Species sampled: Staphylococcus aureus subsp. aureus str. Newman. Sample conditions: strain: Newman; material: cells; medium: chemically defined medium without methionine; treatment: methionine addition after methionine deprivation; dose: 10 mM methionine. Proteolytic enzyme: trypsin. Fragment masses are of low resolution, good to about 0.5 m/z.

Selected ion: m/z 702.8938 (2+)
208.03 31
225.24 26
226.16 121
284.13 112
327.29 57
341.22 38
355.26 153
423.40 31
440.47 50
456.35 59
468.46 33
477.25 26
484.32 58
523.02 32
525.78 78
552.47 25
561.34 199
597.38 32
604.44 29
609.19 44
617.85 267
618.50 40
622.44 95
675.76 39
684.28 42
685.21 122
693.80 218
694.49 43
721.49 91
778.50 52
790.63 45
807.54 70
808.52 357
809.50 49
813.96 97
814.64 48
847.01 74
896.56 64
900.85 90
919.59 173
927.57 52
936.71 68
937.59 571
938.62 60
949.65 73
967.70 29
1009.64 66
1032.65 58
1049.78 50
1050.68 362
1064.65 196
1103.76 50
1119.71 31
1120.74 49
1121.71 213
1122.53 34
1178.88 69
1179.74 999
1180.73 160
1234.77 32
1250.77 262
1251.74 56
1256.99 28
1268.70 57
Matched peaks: {"y2": 226.16, "y3": 341.22, "y4": 456.35, "y5": 622.44, "y6": 721.49, "y7": 808.52, "y8": 937.59, "y9": 1050.68, "y10": 1121.71, "y10^2": 561.34, "y11": 1234.77, "y11^2": 617.85, "b3": 284.13, "b4": 355.26, "b5": 468.46, "b6": 597.38, "b9": 949.65, "b10": 1064.65, "b11": 1179.74, "b12": 1250.77, "y5-H2O": 604.44, "y8-H2O": 919.59, "y9-H2O": 1032.65, "y10-H2O": 1103.76, "a4": 327.29, "a5": 440.47, "precursor-H2O^2": 693.80, "y7 isotope": 809.50, "y8 isotope": 938.62, "y10 isotope": 1122.53, "b11 isotope": 1180.73, "b12 isotope": 1251.74}
Best hit: GLLAIESVR[Label:13C(6)15N(4)]DDAK[Label:13C(6)15N(2)], firm, 99%
Modifications: a heavy SILAC label on R9 and a heavy SILAC label on K13; Calculated mass: 1403.7739 Da; Precursor error: -0.6 ppm; Species: Staphylococcus aureus; Observed mass: 1403.773 Da; Stretches of unproven order: G1-L2